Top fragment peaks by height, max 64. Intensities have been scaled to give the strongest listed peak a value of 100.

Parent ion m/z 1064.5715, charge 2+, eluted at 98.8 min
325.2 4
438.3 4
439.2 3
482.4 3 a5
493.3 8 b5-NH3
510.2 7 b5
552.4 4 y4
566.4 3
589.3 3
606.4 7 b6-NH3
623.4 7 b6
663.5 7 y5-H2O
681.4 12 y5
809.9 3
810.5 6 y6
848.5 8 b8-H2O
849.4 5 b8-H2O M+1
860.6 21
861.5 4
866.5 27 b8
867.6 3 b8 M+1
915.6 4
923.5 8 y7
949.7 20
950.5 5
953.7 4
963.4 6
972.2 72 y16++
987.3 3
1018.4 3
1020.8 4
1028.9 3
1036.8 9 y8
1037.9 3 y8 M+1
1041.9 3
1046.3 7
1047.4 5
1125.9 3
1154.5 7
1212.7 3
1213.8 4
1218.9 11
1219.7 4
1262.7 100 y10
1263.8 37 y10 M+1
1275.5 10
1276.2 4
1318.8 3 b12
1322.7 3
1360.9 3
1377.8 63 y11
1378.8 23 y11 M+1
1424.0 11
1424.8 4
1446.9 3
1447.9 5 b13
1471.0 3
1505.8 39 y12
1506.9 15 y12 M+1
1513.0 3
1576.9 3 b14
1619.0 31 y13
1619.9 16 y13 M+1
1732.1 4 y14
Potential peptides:
1. ANPNIIKDPELIEEITYR, secure, 99%
Calculated monoisotopic mass: 2127.1212 Da | Precursor error: +3.4 ppm | Intensity explained: 74% | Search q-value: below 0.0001 | Species: Staphylococcus aureus | Residues the ladder does not order: A1-N2, P3-N4, P9-E10, I15-R18

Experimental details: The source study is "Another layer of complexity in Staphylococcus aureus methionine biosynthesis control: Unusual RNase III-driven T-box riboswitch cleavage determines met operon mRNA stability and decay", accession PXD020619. The sample comes from Staphylococcus aureus subsp. aureus str. Newman. Conditions of this sample: strain: Newman; material: cells; medium: chemically defined medium without methionine; treatment: methionine addition after methionine deprivation; dose: 10 mM methionine; time: 240 min after methionine addition; method: Orbitrap Elite, label-free. The proteins underwent trypsin digestion. Fragmentation was done with CID. Low-resolution MS/MS; allow 0.5 m/z on fragment masses.